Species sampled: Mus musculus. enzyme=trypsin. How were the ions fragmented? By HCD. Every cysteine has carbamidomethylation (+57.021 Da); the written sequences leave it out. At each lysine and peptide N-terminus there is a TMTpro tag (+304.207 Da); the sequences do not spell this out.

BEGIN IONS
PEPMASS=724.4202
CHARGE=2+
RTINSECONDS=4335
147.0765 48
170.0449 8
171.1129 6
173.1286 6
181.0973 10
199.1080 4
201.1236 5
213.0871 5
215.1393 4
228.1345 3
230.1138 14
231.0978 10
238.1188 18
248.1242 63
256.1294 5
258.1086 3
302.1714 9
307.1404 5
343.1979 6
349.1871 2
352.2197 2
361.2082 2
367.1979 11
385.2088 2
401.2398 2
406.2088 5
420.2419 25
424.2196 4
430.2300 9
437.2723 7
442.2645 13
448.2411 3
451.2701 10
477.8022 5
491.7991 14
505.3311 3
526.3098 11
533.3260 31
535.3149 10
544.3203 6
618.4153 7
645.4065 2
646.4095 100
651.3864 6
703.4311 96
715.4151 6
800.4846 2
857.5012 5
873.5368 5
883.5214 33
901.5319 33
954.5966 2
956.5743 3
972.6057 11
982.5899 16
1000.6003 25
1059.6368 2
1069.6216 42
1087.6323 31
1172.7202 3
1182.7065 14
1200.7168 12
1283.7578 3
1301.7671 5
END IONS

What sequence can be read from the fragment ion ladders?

Given a precursor m/z of 724.4202 and a charge of 2+, the neutral mass equals 1446.826 Da.

y-ion series, C-terminus onward, starting at 19.018 (water plus a proton):
y1 147.0765: +128.0587 = Q
y2 248.1242: +101.0477 = T
y3 361.2082: +113.0840 = L/I
y4 448.2411: +87.0329 = S
Last y -> MH+ (whole peptide): 999.59 = an unresolved gap

We read the b series from the N-terminus, starting from a proton (1.007):
b1 420.2419: +419.2346 = D with the terminal +304.21
b2 533.3260: +113.0841 = L/I
b3 646.4095: +113.0835 = L/I
b4 703.4311: +57.0216 = G
b5 800.4846: +97.0535 = P
b6 901.5319: +101.0473 = T
b7 1000.6003: +99.0684 = V
b8 1087.6323: +87.0320 = S
b9 1200.7168: +113.0845 = L/I
b10 1301.7671: +101.0503 = T
What is left from the last b ion to MH+ less water: 128.06 = Q

So the match is DLLGPTVSLTQ, and its mass works out to 1446.825 Da. The steps do not tell L from I, so the letters chosen there are not shown by the ladders.

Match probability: 99%
Identified fragments:
147.0765  y1
248.1242  y2
361.2082  y3
448.2411  y4
420.2419  b1
533.3260  b2
646.4095  b3
703.4311  b4
800.4846  b5
901.5319  b6
1000.6003  b7
1087.6323  b8
1200.7168  b9
1301.7671  b10
230.1138  y2-H2O
231.0978  y2-NH3
343.1979  y3-H2O
430.2300  y4-H2O
883.5214  b6-H2O
982.5899  b7-H2O
1069.6216  b8-H2O
1182.7065  b9-H2O
1283.7578  b10-H2O
505.3311  a2
618.4153  a3
873.5368  a6
972.6057  a7
1059.6368  a8
1172.7202  a9
715.4151  parent-H2O++
171.1129  internal-LG
173.1286  internal-TV-CO
181.0973  internal-PT-H2O
199.1080  internal-PT
201.1236  internal-TV
215.1393  internal-LT
238.1188  internal-GPT-H2O
256.1294  internal-GPT
302.1714  internal-SLT
385.2088  internal-PTVS
401.2398  internal-TVSL